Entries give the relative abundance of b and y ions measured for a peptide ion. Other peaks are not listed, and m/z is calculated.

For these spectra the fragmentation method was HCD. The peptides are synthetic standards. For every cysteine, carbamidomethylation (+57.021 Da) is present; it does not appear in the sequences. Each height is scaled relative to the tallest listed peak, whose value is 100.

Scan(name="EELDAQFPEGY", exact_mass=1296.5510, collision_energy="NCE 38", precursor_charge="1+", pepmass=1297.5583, peak_list=[(182.081, 35, "y1"), (239.103, 16, "y2"), (259.092, 100, "b2"), (368.145, 18, "y3"), (372.177, 18, "b3"), (465.198, 100, "y4"), (487.203, 21, "b4"), (558.241, 16, "b5"), (612.266, 20, "y5"), (686.299, 5, "b6"), (833.368, 1, "b7")])

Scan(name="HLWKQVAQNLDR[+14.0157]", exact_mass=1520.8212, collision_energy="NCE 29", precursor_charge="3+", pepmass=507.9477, peak_list=[(189.135, 100, "y1"), (251.150, 64, "b2"), (304.162, 15, "y2"), (396.729, 23, "b6 2+"), (415.230, 18, "y7 2+"), (417.246, 22, "y3"), (432.248, 7, "b7 2+"), (437.230, 17, "b3"), (496.277, 7, "b8 2+"), (531.289, 54, "y4"), (543.307, 27, "y9 2+"), (636.346, 62, "y10 2+"), (659.347, 64, "y5"), (692.888, 40, "y11 2+"), (693.383, 24, "b5"), (730.384, 84, "y6"), (829.453, 41, "y7"), (957.511, 28, "y8")])

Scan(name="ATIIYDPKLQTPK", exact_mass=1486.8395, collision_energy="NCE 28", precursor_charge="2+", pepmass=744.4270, peak_list=[(147.113, 4, "y1"), (173.092, 16, "b2"), (244.166, 49, "y2"), (286.176, 49, "b3"), (345.213, 16, "y3"), (399.260, 43, "b4"), (406.255, 17, "y7 2+"), (463.769, 4, "y8 2+"), (473.272, 7, "y4"), (545.301, 23, "y9 2+"), (562.324, 6, "b5"), (586.356, 7, "y5"), (601.843, 57, "y10 2+"), (658.385, 44, "y11 2+"), (677.350, 9, "b6"), (708.909, 13, "y12 2+"), (714.451, 3, "y6"), (811.504, 100, "y7"), (926.531, 40, "y8"), (1015.582, 3, "b9"), (1089.594, 74, "y9"), (1143.641, 4, "b10"), (1202.678, 30, "y10"), (1244.688, 10, "b11"), (1315.762, 6, "y11")])

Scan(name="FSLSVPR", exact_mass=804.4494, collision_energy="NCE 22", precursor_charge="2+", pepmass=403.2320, peak_list=[(175.119, 2, "y1"), (235.108, 45, "b2"), (272.172, 12, "y2"), (286.182, 15, "y5 2+"), (329.698, 2, "y6 2+"), (348.192, 2, "b3"), (371.240, 14, "y3"), (435.224, 3, "b4"), (458.272, 83, "y4"), (571.356, 100, "y5"), (658.388, 59, "y6")])

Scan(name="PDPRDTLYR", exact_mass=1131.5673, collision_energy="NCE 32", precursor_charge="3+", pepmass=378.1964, peak_list=[(175.119, 10, "y1"), (213.087, 9, "b2"), (338.182, 3, "y2"), (412.225, 2, "y6 2+"), (451.266, 2, "y3"), (460.751, 100, "y7 2+"), (552.314, 4, "y4"), (667.341, 5, "y5")])